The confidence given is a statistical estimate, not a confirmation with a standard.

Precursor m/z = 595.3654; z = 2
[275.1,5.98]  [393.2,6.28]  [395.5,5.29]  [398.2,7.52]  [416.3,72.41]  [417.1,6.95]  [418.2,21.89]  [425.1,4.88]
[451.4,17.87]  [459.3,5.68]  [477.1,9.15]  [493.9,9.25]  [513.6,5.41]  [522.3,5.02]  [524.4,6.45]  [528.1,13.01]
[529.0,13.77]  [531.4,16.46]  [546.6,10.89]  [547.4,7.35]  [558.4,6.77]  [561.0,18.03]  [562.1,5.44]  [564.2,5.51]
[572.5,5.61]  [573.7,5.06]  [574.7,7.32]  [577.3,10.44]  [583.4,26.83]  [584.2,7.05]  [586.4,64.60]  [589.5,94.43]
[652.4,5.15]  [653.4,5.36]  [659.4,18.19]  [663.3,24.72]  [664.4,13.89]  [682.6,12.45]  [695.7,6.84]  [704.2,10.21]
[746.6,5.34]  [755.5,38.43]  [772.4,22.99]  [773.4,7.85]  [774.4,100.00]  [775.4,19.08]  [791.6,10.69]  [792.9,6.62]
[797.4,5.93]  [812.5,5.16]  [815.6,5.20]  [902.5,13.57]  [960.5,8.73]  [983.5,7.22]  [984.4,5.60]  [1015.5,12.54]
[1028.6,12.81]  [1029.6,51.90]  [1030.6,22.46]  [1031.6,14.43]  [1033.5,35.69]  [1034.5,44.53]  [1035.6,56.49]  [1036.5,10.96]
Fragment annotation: y3-18 398.2 | y3 416.3 | y3 M+1 417.1 | b1 418.2 | b2 531.4 | precursor-18^2 586.4 | b3 or y5 659.4 | y6 772.4 | y6 M+1 773.4 | b4 774.4 | b4 M+1 775.4 | b5 902.5 | b6 1015.5
Top candidate: (tmtpro)-LLQDQLR (prob. 0.90)
Mods: a TMTpro tag on the N-terminus; Formula: C46[13C]7H93N13[15N]2O15; Calculated mass: 1188.7151 Da; Precursor error: +1.0 ppm; Matched intensity: 34%; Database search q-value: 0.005; Organism: Homo sapiens

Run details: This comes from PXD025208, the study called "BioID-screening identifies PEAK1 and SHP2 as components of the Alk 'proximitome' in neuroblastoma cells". Sample from Homo sapiens. The enzyme used for digestion was trypsin. The fragmentation method was CID, and the measurements were made on Orbitrap Fusion Lumos. Fragment masses are of low resolution, good to about 0.5 m/z.